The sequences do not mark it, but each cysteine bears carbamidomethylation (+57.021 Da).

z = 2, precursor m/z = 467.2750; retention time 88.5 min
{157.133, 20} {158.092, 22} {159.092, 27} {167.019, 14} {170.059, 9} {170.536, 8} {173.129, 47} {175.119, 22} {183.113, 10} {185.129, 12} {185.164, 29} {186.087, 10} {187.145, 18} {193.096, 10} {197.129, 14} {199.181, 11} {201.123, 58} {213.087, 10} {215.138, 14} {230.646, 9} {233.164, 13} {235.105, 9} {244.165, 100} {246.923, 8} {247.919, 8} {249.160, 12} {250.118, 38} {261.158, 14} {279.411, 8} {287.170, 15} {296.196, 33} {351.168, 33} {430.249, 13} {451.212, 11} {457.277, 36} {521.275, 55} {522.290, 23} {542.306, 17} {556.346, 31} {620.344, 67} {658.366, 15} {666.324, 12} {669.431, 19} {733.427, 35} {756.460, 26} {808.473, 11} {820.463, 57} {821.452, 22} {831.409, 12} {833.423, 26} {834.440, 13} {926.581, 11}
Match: ISIVGIGM[Oxidation]K 99%
Theoretical neutral mass: 932.5365 Da | Taxon: Aquifex aeolicus
Ion assignments:
173.129 a2
183.113 b2-H2O
201.123 b2
287.170 y3-CH4SO
296.196 b3-H2O
351.168 y3
457.277 y5-CH4SO
521.275 y5
556.346 y6-CH4SO
620.344 y6
669.431 y7-CH4SO
733.427 y7
756.460 y8-CH4SO
820.463 y8

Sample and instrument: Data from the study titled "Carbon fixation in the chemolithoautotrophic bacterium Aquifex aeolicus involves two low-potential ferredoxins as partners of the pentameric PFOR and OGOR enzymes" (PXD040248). The biological source of the sample is Aquifex aeolicus. The sample: strain: VF5; material: cells; medium: SME mineral medium with thiosulfate under H2/CO2; time: late exponential phase; extract: total protein extract (5% SDS), S-Trap digestion. The protein sample was treated with trypsin for digestion. Instrument: Q Exactive, HCD.